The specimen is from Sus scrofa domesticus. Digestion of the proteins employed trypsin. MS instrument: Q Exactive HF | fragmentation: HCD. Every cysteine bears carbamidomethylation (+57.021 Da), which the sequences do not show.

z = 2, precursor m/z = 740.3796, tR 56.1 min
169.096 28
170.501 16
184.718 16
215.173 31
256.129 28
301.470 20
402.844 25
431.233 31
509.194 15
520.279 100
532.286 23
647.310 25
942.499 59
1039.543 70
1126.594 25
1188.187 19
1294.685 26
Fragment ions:
431.233: y4+
532.286: y5+ +T
647.310: y6+ +D
942.499: y9+ +PVV
1039.543: y10+ +P
520.279: y10++
1126.594: y11+ +S
1294.685: y13+ +PA
169.096: int(PA)
256.129: int(PAS)
Candidate peptides:
#1 GQPASPPVVDTAQGR (confidence 99%)
Monoisotopic mass: 1478.7478 Da
Share of listed intensity explained: 74%
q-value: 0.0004
Precursor neutral mass: 1478.745 Da